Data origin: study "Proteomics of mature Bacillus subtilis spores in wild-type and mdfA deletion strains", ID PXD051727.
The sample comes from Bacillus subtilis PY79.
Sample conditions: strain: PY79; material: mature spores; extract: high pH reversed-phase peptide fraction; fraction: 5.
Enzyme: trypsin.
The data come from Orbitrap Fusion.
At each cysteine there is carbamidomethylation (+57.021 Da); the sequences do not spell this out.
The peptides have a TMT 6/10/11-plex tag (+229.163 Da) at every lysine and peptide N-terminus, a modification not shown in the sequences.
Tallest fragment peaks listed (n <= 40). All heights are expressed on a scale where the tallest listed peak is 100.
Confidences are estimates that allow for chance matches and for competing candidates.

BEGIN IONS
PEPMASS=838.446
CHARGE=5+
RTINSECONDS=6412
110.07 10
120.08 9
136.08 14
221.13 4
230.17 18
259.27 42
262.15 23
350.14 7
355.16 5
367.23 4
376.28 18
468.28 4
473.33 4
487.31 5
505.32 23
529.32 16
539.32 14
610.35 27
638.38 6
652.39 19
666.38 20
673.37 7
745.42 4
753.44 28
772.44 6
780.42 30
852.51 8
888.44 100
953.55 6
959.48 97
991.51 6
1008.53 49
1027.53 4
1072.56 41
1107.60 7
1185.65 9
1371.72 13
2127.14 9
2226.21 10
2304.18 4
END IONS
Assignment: HTAAYDALIADYLTDVVGEKEPEQFTVTFEK
Confidence: 98%
Modified residues: only the fixed ones | Cleavages seen: 17 of 30 | Source protein: Bifunctional purine biosynthesis protein (purH, A0A5P1XTW8) | Location: 142-172 | Precursor neutral mass: 4187.194 Da | Order not fixed by the main ion series: Y5-D6, A10-D11, Y12-V16, G18-F25
Marked peaks:
110.07 → H immonium
120.08 → F immonium
136.08 → Y immonium
230.17 → whole tag
350.14 → int(AYD)
355.16 → int(PEQ)
367.23 → b1
376.28 → y1
468.28 → b2
487.31 → y2-H2O
505.32 → y2
539.32 → b3
610.35 → b4
652.39 → y3
673.37 → int(GEKE)
753.44 → y4
852.51 → y5
888.44 → b6
953.55 → y6
959.48 → b7
1072.56 → b8
1185.65 → b9
1371.72 → b11
2127.14 → y14
2226.21 → y15